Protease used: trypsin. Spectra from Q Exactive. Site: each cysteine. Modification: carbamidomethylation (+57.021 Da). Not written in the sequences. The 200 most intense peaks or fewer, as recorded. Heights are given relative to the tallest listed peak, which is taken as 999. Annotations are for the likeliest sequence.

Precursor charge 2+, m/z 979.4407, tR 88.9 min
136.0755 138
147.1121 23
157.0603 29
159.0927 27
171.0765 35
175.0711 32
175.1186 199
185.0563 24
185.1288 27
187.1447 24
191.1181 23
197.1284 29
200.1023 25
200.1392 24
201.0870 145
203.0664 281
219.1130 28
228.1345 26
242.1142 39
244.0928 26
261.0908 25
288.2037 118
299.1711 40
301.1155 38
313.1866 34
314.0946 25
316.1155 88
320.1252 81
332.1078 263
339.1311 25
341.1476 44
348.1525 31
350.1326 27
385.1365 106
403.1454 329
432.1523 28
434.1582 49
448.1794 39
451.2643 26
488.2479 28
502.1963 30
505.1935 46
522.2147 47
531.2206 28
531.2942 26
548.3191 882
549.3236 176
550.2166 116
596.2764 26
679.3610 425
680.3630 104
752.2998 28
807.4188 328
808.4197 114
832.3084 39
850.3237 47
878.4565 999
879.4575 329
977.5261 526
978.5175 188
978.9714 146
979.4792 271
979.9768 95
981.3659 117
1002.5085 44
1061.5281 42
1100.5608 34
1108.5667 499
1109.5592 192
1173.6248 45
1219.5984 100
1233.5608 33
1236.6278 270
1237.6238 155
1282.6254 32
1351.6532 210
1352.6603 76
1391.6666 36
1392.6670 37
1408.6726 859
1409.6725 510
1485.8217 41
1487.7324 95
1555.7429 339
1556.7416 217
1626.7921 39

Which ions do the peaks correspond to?
175.12 = y1, 288.20 = y2, 451.26 = y3, 548.32 = y4, 679.36 = y5, 807.42 = y6, 878.46 = y7, 977.53 = y8, 1108.57 = y9, 1236.63 = y10, 1351.65 = y11, 1408.67 = y12, 1555.74 = y13, 1626.79 = y14, 203.07 = b2, 332.11 = b3, 403.15 = b4, 550.22 = b5, 850.32 = b8, 981.37 = b9, 531.29 = y4-NH3, 1219.60 = y10-NH3, 185.06 = b2-H2O, 385.14 = b4-H2O, 832.31 = b8-H2O, 175.07 = a2, 191.12 = AF-CO internal, 200.10 = AQ internal, 201.09 = EA internal, 219.11 = AF internal, 244.09 = DQ internal, 299.17 = VAQ internal, 301.12 = GDQ internal, 316.12 = DEA internal, 320.13 = FGD internal, 432.15 = GDQM internal, 136.08 = imm. Y, 549.32 = y4 13C, 680.36 = y5 13C, 808.42 = y6 13C, 879.46 = y7 13C, 1237.62 = y10 13C, 1352.66 = y11 13C, 1409.67 = y12 13C, 1556.74 = y13 13C

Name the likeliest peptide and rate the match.
  SDEAFGDQMVAQMPYLR [0.99]

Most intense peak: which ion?
The signal at m/z 878.4565 is annotated y7: the last 7 residues (AQMPYLR), charge 1+.

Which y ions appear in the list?
y1, y2, y3, y4, y5, y6, y7, y8, y9, y10, y11, y12, y13 and y14.